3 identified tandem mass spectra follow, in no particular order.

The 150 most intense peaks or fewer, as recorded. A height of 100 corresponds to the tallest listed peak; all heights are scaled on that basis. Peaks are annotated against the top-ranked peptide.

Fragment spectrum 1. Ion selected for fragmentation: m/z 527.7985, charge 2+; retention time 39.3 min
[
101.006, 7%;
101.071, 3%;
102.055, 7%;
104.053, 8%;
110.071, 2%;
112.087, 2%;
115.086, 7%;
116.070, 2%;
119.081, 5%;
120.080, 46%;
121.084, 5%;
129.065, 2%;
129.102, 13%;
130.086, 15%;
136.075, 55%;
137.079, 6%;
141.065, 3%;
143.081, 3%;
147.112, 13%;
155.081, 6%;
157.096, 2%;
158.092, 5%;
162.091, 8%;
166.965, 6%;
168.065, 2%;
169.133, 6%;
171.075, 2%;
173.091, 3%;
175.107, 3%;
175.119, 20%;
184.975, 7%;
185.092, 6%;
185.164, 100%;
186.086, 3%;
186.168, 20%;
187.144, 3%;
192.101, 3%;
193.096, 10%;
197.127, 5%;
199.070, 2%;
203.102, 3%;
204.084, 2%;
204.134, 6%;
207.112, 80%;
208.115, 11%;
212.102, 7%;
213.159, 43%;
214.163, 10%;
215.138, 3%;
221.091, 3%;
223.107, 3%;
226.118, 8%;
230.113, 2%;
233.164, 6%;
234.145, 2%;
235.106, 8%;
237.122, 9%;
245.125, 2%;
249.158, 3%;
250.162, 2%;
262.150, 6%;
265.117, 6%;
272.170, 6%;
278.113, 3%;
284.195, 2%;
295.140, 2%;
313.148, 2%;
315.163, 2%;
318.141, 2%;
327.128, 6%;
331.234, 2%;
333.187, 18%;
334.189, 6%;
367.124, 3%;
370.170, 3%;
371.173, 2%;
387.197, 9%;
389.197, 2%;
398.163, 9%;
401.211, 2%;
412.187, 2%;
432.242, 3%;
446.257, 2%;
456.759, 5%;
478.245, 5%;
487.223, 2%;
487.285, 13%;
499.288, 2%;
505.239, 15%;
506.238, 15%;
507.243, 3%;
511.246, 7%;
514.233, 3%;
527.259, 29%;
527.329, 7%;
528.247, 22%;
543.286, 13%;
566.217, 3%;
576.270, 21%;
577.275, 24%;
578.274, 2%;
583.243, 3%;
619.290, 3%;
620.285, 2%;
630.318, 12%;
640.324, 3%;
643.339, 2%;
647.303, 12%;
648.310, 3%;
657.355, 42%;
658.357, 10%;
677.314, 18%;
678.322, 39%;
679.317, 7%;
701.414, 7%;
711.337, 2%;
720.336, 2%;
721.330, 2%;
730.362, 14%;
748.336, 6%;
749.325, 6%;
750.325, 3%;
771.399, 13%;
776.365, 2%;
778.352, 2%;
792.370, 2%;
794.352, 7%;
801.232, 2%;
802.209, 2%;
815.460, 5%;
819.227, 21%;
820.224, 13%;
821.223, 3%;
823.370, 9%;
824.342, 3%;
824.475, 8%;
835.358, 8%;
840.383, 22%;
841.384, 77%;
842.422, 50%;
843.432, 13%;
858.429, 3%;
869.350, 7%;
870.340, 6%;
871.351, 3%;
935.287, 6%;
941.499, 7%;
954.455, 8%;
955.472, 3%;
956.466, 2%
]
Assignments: 129.102: y1-H2O; 130.086: y1-NH3; 147.112: y1; 185.164: a2; 186.168: a2 M+1; 213.159: b2; 214.163: b2 M+1; 284.195: b3; 327.128: int(PND); 331.234: y3; 398.163: int(PNDA); 446.257: y4; 511.246: int(PNDAI); 640.324: y6-NH3; 657.355: y6; 658.357: y6 M+1; 771.399: y7; 941.499: y9
Interpretation: IVANPNDAIK - very strong, 99%
Formula: C46H79N13O15 | Measured neutral mass: 1053.582 Da

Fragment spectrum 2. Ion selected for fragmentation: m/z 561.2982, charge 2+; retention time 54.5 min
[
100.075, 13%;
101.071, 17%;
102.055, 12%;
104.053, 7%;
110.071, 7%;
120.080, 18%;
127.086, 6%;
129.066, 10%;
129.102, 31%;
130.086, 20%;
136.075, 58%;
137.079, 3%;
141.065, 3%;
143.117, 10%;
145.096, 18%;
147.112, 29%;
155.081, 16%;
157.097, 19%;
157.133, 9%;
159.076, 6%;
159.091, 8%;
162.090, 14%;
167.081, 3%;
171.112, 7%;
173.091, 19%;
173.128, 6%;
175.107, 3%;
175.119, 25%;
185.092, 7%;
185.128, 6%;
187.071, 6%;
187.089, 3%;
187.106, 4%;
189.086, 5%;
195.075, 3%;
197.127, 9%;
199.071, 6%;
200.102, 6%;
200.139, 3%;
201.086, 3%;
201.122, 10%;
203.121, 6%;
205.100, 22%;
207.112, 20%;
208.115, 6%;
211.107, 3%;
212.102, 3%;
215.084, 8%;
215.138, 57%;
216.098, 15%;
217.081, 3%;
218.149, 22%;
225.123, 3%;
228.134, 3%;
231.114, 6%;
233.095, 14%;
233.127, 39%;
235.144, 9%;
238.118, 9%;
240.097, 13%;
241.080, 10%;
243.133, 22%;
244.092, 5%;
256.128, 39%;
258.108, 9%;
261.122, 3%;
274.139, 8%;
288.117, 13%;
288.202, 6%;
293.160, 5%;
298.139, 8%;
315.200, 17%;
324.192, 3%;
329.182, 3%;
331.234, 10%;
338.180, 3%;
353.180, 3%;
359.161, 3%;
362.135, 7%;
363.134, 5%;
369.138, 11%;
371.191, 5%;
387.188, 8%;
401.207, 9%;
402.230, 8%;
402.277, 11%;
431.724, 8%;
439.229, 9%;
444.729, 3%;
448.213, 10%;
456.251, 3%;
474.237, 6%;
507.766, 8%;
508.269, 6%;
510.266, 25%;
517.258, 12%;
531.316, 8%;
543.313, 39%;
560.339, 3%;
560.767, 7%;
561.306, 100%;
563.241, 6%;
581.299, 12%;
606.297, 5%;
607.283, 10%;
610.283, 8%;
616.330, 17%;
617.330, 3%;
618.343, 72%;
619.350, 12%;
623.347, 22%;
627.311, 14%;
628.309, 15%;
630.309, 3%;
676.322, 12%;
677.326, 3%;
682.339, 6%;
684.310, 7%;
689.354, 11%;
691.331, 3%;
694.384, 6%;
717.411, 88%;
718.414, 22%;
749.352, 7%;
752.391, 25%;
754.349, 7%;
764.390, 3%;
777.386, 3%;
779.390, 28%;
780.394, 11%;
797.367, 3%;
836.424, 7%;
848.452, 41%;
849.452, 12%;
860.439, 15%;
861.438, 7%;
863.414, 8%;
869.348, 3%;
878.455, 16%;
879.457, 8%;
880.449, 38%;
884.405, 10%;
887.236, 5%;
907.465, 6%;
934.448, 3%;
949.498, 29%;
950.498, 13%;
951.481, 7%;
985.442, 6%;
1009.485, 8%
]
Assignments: 102.055: imm E; 104.053: imm M; 129.102: y1-H2O; 130.086: y1-NH3; 145.096: a2; 147.112: y1; 155.081: b2-H2O; 173.091: b2; 200.139: y2-H2O; 201.122: y2-NH3; 218.149: y2; 256.128: b3-H2O; 274.139: b3; 288.117: int(SEA); 331.234: y3; 387.188: int(VSEA); 517.258: y10-NH3 2+; 531.316: y5; 618.343: y6; 619.350: y6 M+1; 717.411: y7; 718.414: y7 M+1; 848.452: y8; 849.452: y8 M+1; 949.498: y9; 950.498: y9 M+1
Interpretation: ATTMVSEAIAK - very strong, 99%
Formula: C47H84N12O17S | Measured neutral mass: 1120.582 Da

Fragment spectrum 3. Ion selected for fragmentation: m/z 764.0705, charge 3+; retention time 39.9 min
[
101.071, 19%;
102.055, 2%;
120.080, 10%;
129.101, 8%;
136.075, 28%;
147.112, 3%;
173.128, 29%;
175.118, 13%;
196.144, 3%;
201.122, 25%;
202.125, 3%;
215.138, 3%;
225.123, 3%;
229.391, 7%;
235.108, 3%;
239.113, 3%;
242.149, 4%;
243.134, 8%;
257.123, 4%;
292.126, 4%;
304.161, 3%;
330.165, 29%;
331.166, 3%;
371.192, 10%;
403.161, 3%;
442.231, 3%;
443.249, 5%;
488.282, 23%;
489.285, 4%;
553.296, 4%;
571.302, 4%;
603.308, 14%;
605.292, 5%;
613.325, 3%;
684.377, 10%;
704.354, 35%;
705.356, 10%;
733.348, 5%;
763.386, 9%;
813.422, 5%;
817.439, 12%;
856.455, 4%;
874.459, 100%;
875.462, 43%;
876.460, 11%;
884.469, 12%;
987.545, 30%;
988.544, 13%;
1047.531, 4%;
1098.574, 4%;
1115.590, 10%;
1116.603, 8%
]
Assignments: 101.071: imm Q; 102.055: imm E; 136.075: imm Y; 173.128: a2; 175.118: y1; 201.122: b2; 202.125: b2 M+1; 215.138: int(LT); 225.123: int(LE-H2O); 235.108: int(AY); 242.149: int(IQ); 243.134: int(LE); 257.123: int(QQ); 292.126: int(YQ); 304.161: y2; 330.165: b3; 331.166: b3 M+1; 371.192: int(EIQ); 442.231: int(QLEA); 443.249: b4; 488.282: y4; 489.285: y4 M+1; 553.296: b5-H2O; 571.302: b5; 603.308: y5; 613.325: y11-H2O 2+; 704.354: y6; 705.356: y6 M+1; 817.439: y7; 856.455: y8-H2O; 874.459: y8; 875.462: y8 M+1; 876.460: y8 M+2; 884.469: b8; 987.545: y9; 988.544: y9 M+1; 1047.531: b9; 1098.574: y10-NH3
Interpretation: SLEIQLEAYQQLGLTDAIER - very strong, 99%
Formula: C100H164N26O35 | Measured neutral mass: 2289.190 Da

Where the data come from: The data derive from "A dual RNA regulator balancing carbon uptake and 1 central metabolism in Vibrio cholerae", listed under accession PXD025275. Organism: Vibrio cholerae O1 biovar El Tor str. N16961. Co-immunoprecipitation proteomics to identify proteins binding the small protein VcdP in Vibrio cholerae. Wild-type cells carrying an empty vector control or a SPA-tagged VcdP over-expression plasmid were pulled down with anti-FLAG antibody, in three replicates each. The sample: material: cell lysate immunoprecipitate; genotype: wild type with empty vector control; treatment: anti-FLAG pull-down; medium: LB; time: mid-log phase. The protease here was trypsin. Which instrument and fragmentation? Q Exactive Plus and HCD.